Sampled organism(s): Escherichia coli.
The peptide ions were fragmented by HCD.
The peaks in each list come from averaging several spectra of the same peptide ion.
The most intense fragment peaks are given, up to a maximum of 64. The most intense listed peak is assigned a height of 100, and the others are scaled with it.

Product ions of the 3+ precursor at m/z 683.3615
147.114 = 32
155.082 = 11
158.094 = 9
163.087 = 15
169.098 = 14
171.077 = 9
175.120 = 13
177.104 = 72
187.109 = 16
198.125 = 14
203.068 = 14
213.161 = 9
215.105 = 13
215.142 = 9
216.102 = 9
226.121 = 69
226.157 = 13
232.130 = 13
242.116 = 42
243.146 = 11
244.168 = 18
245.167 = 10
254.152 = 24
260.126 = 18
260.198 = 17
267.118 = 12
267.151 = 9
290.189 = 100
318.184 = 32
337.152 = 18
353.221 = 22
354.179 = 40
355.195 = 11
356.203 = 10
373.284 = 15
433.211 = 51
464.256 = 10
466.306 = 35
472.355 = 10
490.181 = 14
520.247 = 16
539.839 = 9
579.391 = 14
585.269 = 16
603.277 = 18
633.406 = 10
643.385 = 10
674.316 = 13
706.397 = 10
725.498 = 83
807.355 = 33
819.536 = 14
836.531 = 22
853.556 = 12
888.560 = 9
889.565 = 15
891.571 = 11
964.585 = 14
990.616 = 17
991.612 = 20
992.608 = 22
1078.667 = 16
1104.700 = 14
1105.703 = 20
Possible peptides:
1) [+57.0215]-FLDSTADYPQQPGVVLIK (confidence 99%)
Mods: carbamidomethylation on the N-terminus
Monoisotopic mass: 2047.0626 Da
Organism: Escherichia coli
Order not shown by the fragments: F1-L2, T5-D7, P9-Q10, P12-V14
Assignments:
147.114 = 32 y1
155.082 = 11 int PG
158.094 = 9 ?
163.087 = 15 ?
169.098 = 14 ?
171.077 = 9 ?
175.120 = 13 ?
177.104 = 72 a1
187.109 = 16 ?
198.125 = 14 int PQ-CO
203.068 = 14 int DS
213.161 = 9 int VL
215.105 = 13 ?
215.142 = 9 ?
216.102 = 9 ?
226.121 = 69 int PQ
226.157 = 13 ?
232.130 = 13 ?
242.116 = 42 int STA-H2O
243.146 = 11 ?
244.168 = 18 ?
245.167 = 10 ?
254.152 = 24 int PGV
260.126 = 18 int STA
260.198 = 17 y2
267.118 = 12 ?
267.151 = 9 ?
290.189 = 100 a2
318.184 = 32 b2
337.152 = 18 ?
353.221 = 22 int PGVV
354.179 = 40 int PQQ
355.195 = 11 ?
356.203 = 10 ?
373.284 = 15 y3
433.211 = 51 b3
464.256 = 10 ?
466.306 = 35 int PGVVL
472.355 = 10 y4
490.181 = 14 ?
520.247 = 16 b4
539.839 = 9 y10^2
579.391 = 14 int PGVVLI
585.269 = 16 ?
603.277 = 18 b5-H2O
633.406 = 10 ?
643.385 = 10 ?
674.316 = 13 b6-H2O
706.397 = 10 ?
725.498 = 83 y7
807.355 = 33 b7
819.536 = 14 ?
836.531 = 22 y8-NH3
853.556 = 12 y8
888.560 = 9 ?
889.565 = 15 ?
891.571 = 11 ?
964.585 = 14 y9-NH3
990.616 = 17 ?
991.612 = 20 ?
992.608 = 22 ?
1078.667 = 16 y10
1104.700 = 14 ?
1105.703 = 20 ?